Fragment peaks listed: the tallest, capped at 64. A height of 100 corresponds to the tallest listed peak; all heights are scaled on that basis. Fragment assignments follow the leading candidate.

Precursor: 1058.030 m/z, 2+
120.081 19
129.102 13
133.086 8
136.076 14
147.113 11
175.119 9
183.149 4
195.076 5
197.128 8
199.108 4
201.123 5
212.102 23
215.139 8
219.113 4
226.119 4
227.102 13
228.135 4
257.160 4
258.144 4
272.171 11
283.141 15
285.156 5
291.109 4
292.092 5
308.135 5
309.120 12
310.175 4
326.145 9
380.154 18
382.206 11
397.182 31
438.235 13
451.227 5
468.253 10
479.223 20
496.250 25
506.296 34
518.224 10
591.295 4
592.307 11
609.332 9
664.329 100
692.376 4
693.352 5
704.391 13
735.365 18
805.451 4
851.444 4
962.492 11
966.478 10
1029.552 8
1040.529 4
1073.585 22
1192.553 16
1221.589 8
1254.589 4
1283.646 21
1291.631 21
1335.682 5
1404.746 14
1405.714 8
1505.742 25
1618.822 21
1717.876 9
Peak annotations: 147.113 is y1 +K, 438.235 is y3 +YQ, 664.329 is y5 +PE, 735.365 is y6 +A, 962.492 is y8 +NL, 1192.553 is y10 +DD, 1505.742 is y13 +TLV, 1618.822 is y14 +L, 212.102 is b2 +NP, 326.145 is b3 +N, 397.182 is b4 +A, 496.250 is b5 +V, 609.332 is b6 +L, 129.102 is y1-H2O, 257.160 is y2-H2O, 258.144 is y2-NH3, 195.076 is b2-NH3, 308.135 is b3-H2O, 309.120 is b3-NH3, 380.154 is b4-NH3, 479.223 is b5-NH3, 592.307 is b6-NH3, 692.376 is b7-H2O, 693.352 is b7-NH3, 805.451 is b8-H2O, 468.253 is a5, 197.128 is int(LT-H2O), 199.108 is int(PE-CO), 215.139 is int(LT), 227.102 is int(PE), 228.135 is int(NL), 283.141 is int(PNA), 285.156 is int(NAV), 382.206 is int(PNAV), 518.224 is int(PEYQ), 136.076 is immonium Y
Match: NPNAVLTLVDDNLAPEYQK as its M+1 isotope
Assignment confidence: 0.90
Modifications: none; Calculated mass: 2113.0691 Da; Protein match: Ras GTPase-activating-like protein IQGAP2 (IQGAP2, Q13576); Residues: 239-257; Taxon: Homo sapiens; Measured neutral mass: 2114.045 Da (M+1 peak); Stretches of unproven order: N1-P2, T7-V9, N12-L13, P15-E16, Y17-Q18

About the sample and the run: Biological source: Homo sapiens. Experimental condition: run type: fraction series; strain: HEK293; material: cells; dose: 250 µg peptide; fraction: 01. The proteins were cleaved with trypsin. Ions fragmented via HCD.